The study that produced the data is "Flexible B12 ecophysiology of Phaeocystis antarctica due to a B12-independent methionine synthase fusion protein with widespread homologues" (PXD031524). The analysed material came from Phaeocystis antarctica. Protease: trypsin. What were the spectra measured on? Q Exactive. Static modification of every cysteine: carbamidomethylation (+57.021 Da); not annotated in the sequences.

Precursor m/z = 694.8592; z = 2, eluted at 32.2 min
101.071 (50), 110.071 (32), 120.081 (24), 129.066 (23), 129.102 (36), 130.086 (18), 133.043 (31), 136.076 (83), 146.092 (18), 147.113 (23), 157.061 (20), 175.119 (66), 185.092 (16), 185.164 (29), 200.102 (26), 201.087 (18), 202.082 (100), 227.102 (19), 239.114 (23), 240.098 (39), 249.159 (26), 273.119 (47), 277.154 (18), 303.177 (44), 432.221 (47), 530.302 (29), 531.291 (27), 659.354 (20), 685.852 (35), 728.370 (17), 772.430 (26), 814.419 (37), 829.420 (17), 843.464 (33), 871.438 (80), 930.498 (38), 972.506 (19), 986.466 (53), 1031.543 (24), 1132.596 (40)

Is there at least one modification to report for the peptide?
No modification to report.

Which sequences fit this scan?
QQTTSALEQNIR (confidence 99%)

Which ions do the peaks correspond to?
a1 101.071
y1 175.119
b2-H2O 239.114
b2-NH3 240.098
y4 530.302
y5 659.354
prec-H2O^2 685.852
y6 772.430
y7 843.464
y8 930.498
y9 1031.543
y10 1132.596
Likely interfering peptide: SNAQDGPWVEQR (2+, m/z 693.82): b2 202.082, b3 273.119, y2 303.177, y3 432.221, y4 531.291, y6 814.419, y7 871.438, y8 986.466